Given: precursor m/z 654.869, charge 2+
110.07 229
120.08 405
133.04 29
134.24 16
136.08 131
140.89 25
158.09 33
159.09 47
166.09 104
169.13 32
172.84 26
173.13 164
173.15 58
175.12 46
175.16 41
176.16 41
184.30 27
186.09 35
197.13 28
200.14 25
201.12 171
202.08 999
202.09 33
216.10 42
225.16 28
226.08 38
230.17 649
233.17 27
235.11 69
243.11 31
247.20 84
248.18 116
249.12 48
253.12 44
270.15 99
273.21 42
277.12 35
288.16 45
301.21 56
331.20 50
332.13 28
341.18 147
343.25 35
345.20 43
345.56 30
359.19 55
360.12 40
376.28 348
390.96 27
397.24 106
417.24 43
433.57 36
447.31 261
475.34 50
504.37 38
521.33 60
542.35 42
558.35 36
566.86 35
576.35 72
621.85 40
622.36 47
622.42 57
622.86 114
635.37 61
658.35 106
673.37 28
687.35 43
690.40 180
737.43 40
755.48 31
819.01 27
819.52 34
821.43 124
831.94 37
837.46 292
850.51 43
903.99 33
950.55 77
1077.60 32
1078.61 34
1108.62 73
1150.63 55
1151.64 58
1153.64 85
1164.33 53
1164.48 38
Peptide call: TVSAIFNEAK[TMT6plex], probability 0.99
Modifications: a TMT 6/10/11-plex tag on K10
Backbone bonds with an ion: 8 of 9
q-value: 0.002
Protein match: Protein translocase subunit SecA (secA, A0A0N0ZUG3)
Measured neutral mass: 1307.723 Da
Marked peaks: immonium F (120.08); a2 (173.13); b2 (201.12); intact tag (230.17); b3-H2O (270.15); b3 (288.16); a4 (331.20); b4-H2O (341.18); b4 (359.19); y1 (376.28); y2 (447.31); y3-H2O (558.35); y3 (576.35); y4-NH3 (673.37); y4 (690.40); y5 (837.46); y6 (950.55); y8 (1108.62)

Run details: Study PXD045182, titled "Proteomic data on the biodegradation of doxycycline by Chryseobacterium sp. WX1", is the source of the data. Taxonomy: Chryseobacterium sp. P567. Recorded for this sample: strain: WX1; material: cells; time: 24 h; medium: doxycycline degradation medium. For digestion, trypsin was used. The mass spectrometer used was Orbitrap Exploris 480, with HCD as the fragmentation method.